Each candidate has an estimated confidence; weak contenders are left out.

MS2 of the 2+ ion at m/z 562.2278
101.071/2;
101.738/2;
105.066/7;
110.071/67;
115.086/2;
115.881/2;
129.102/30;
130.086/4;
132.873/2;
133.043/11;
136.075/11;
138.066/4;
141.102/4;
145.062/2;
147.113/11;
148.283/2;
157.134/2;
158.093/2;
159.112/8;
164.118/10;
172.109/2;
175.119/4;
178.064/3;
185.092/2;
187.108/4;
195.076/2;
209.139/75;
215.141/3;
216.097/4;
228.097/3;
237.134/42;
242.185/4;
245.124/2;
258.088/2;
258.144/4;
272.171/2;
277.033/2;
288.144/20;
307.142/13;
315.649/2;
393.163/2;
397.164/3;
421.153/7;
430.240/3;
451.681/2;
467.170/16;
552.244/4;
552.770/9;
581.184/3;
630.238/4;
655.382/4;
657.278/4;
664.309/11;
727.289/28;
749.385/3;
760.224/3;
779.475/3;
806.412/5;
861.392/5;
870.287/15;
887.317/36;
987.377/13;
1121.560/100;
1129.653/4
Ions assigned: {"y1 +K": 147.113, "y2 +C[Carbamidomethyl]": 307.142, "y3 +C[Carbamidomethyl]": 467.170, "y4 +Y": 630.238, "y5 +P": 727.289, "y6 +C[Carbamidomethyl]": 887.317, "b2 +HV": 237.134, "b3 +C[Carbamidomethyl]": 397.164, "b5 +PY": 657.278, "y1-H2O": 129.102, "y1-NH3": 130.086, "y6-NH3": 870.287, "a2": 209.139, "int C[Carbamidomethyl]P": 258.088, "int C[Carbamidomethyl]PY": 421.153, "int C[Carbamidomethyl]PYC[Carbamidomethyl]": 581.184, "immonium H": 110.071, "immonium C(cam)": 133.043, "immonium Y": 136.075}
Candidate: HVC[Carbamidomethyl]PYC[Carbamidomethyl]C[Carbamidomethyl]K
Certainty: 99%
PTMs: carbamidomethylation on C3, carbamidomethylation on C6 and carbamidomethylation on C7
Chemical formula: C46H70N14O13S3
Monoisotopic mass: 1122.4409 Da
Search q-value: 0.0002
Residues the ladder does not order: H1-V2

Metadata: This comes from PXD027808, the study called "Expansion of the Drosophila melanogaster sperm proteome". The sample derives from Drosophila melanogaster. Recorded for this sample: strain: w1118; material: sperm from seminal vesicles; time: 7 days old; medium: cornmeal medium. Cleaved with trypsin. The mass spectrometer was Q Exactive.